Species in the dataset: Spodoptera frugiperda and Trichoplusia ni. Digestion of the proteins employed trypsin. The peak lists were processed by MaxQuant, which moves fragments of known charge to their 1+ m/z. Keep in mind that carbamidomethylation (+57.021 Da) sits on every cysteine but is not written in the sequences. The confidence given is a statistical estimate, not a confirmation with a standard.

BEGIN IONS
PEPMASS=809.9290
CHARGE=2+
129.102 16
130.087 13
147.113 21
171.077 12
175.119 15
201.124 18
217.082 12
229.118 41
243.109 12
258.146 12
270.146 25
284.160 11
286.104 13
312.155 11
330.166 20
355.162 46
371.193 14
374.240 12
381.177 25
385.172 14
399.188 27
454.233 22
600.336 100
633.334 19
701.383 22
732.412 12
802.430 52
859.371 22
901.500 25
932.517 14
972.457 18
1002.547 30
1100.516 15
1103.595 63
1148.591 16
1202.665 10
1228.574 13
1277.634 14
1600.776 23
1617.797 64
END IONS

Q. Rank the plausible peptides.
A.
- LDTSVTTVTTPEQVK (confidence 99%)

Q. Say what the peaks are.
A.
m/z 147.113: y1
m/z 374.240: y3
m/z 600.336: y5
m/z 701.383: y6
m/z 802.430: y7
m/z 901.500: y8
m/z 1002.547: y9
m/z 1103.595: y10
m/z 1202.665: y11
m/z 229.118: b2
m/z 330.166: b3
m/z 129.102: y1-H2O
m/z 130.087: y1-NH3
m/z 312.155: b3-H2O
m/z 399.188: b4-H2O
m/z 201.124: a2
m/z 217.082: int DT
m/z 355.162: int PEQ
m/z 454.233: int PEQV

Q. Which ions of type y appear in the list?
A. y1, y3, y5, y6, y7, y8, y9, y10 and y11.

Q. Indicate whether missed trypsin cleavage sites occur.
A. It has none.

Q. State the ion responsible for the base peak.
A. For m/z 600.336, the assignment is y5: the last 5 residues (PEQVK), charge 1+.

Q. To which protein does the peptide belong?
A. Muscle-specific protein 300 kDa isoform X1 (LOC118265080, A0A9R0F4L3, Spodoptera frugiperda), residues 11303 to 11317 (not unique: other genes encoding it, 1).